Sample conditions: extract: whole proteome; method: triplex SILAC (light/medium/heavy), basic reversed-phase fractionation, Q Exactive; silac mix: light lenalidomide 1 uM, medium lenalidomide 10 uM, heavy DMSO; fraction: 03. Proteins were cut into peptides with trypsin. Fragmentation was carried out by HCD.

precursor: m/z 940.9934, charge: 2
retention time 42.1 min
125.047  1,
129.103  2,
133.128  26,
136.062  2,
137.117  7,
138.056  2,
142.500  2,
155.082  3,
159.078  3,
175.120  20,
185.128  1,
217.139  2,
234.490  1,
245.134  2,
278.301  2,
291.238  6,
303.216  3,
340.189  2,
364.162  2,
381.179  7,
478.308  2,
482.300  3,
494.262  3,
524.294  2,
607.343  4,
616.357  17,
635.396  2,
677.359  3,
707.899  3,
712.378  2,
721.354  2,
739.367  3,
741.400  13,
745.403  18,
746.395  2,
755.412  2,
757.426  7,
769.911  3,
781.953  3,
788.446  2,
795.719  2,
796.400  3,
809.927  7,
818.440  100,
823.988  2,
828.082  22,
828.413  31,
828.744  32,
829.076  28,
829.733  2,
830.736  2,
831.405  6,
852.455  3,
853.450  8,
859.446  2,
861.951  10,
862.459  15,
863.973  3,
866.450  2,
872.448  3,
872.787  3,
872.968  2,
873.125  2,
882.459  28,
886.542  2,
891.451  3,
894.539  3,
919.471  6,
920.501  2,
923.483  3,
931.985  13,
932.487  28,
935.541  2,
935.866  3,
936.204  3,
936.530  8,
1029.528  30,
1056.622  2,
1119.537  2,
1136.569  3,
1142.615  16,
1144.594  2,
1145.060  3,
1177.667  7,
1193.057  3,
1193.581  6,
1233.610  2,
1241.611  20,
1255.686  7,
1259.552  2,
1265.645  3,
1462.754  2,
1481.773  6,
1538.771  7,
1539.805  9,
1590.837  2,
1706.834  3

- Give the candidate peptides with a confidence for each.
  {"TGSPGPELLFHEGQQKR": 0.99}

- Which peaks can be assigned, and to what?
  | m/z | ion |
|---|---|
| 155.082 | int(PG) |
| 159.078 | b2 |
| 175.120 | y1 |
| 303.216 | y2 |
| 340.189 | int(PEL) |
| 381.179 | int(PGPE) |
| 494.262 | int(PGPEL) |
| 616.357 | y5 |
| 721.354 | b8-18 |
| 739.367 | b8 |
| 741.400 | y12(2+) |
| 745.403 | y6 |
| 769.911 | y13(2+) |
| 809.927 | y14-17(2+) |
| 818.440 | y14(2+) |
| 852.455 | b9 |
| 853.450 | y15-17(2+) |
| 861.951 | y15(2+) |
| 862.459 | y15(2+) iso1 |
| 882.459 | y7 |
| 931.985 | p-18(2+) |
| 932.487 | p-17(2+) |
| 1029.528 | y8 |
| 1136.569 | b11 |
| 1142.615 | y9 |
| 1255.686 | y10 |

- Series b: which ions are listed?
  b2, b8, b9 and b11.

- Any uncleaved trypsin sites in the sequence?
  Count: 1. Location: after K16.